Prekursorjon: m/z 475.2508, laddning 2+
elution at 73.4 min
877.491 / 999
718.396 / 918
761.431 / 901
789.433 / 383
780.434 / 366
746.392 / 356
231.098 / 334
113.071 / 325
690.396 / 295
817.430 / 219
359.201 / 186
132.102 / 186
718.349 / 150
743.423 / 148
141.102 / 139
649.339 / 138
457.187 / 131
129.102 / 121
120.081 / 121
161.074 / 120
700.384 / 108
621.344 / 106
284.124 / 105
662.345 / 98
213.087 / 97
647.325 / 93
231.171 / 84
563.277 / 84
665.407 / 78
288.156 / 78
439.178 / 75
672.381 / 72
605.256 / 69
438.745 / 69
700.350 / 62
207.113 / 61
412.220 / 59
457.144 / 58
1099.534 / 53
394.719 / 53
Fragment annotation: 761.431 -> y(7)+; 690.396 -> y(6)+; 743.423 -> y(7)-H2O+; 120.081 -> Imm-F; 161.074 -> a(2)+; 662.345 -> b(6)+; 563.277 -> b(5)+; 288.156 -> y(3)+; 672.381 -> y(6)-H2O+
Peptide candidates:
  GMAFRVPTA (prob. 0.99)
Calculated mass: 948.4851 Da; Explained intensity: 24%; Organism: Homo sapiens; Precursor neutral mass: 948.487 Da

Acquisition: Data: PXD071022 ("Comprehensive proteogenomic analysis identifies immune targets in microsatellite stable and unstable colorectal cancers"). The sample derives from Homo sapiens. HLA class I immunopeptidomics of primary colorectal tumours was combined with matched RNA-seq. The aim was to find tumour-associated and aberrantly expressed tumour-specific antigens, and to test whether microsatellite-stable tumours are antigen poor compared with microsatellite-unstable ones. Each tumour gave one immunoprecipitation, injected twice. Sample details: material: primary tumor tissue (rectum); clinical group: rectum adenocarcinoma; extract: HLA class I peptides (W6/32 immunoprecipitation). Note that the peptides were measured with no protease digestion. Which instrument? Orbitrap Ascend.